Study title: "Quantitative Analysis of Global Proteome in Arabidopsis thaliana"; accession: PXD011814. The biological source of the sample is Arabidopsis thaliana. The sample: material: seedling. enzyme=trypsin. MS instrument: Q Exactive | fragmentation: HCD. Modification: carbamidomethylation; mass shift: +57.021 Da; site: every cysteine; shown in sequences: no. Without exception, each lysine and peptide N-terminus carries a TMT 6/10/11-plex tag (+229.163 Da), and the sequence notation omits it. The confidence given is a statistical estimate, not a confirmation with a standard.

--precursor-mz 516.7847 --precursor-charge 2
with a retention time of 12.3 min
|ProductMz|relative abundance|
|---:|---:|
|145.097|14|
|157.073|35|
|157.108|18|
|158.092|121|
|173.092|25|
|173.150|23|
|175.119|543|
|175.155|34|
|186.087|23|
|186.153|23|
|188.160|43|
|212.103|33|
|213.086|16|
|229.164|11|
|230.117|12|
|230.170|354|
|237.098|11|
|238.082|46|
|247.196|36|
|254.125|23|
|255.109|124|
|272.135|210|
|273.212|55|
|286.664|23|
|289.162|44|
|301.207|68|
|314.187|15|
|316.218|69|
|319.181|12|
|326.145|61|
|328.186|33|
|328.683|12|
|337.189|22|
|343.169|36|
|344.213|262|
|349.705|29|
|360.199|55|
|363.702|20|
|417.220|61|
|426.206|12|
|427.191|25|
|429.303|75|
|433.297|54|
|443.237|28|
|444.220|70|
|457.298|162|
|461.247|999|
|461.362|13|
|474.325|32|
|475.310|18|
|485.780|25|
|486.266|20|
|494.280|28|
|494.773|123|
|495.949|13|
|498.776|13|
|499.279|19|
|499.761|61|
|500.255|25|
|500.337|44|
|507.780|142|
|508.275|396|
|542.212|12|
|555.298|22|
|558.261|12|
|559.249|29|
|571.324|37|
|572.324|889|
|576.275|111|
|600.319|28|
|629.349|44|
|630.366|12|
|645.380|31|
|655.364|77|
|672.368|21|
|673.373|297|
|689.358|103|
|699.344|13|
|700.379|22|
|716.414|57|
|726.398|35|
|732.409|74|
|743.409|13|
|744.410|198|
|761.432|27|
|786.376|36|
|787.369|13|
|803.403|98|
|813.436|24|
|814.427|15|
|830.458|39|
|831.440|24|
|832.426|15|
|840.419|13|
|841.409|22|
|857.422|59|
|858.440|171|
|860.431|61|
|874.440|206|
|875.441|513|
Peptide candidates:
* NLDTANR [0.99]
Modified residues: only the fixed ones
Share of listed intensity explained: 65%
Bonds covered: 6 of 6
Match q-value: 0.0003
Annotated peaks: y4 461.247; b3 572.324; y1 175.119; precursor-17^2 508.275; cleaved tag 230.170; b4 673.373; b1 344.213; y2-17 272.135; b5 744.410; b2 457.298; precursor-18^2 507.780; y1-17 158.092; y5 576.275; y6 689.358; b4-18 655.364; a2 429.303; y4-17 444.220; a1 316.218; a5 716.414; y3 360.199; y2 289.162; y3-17 343.169; b5-18 726.398; a4 645.380; y5-17 559.249; y4-18 443.237; internal TA 173.092; internal AN 186.087; b3-17 555.298; y1-18 157.108; internal TA-28 145.097; y5-18 558.261